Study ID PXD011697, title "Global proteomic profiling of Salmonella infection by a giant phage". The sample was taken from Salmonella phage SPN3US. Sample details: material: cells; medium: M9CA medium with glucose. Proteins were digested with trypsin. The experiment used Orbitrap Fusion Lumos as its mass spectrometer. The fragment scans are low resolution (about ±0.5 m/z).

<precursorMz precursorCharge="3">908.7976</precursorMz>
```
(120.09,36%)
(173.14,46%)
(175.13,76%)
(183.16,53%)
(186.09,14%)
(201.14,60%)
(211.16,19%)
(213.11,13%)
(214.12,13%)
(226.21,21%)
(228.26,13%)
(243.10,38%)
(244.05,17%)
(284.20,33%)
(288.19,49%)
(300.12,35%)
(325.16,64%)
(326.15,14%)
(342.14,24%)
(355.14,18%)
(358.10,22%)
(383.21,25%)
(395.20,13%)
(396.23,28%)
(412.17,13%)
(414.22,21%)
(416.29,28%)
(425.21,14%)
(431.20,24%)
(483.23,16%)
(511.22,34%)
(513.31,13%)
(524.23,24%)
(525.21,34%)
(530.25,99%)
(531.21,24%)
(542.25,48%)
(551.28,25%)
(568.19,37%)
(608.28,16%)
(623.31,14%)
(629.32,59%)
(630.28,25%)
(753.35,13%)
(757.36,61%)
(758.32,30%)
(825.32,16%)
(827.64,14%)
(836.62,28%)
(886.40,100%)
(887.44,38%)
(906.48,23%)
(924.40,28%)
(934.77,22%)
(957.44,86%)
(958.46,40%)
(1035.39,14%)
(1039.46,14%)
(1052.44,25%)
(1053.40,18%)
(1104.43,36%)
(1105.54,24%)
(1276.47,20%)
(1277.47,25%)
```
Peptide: SLVNQPDAVGAPINAGDFAEQVDQIR, fairly high, 90%
Elemental formula: C117H186N34O41
Theoretical neutral mass: 2723.3515 Da
Matched intensity: 38%
Bond coverage: 15 of 25
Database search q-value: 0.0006
Fragment matches:
Imm-F	120.09
a2	173.14
y1	175.13
b2	201.14
y2	288.19
b3	300.12
b4-H2O	396.23
b4	414.22
y3	416.29
y4-H2O	513.31
b5-H2O	524.23
b5-NH3	525.21
b5	542.25
b16 2+	753.35
b8	825.32
y7	887.44
b9-H2O	906.48
b9	924.40
y8	958.46
b11	1052.44
b11 isotope	1053.40
y9	1105.54
y11	1277.47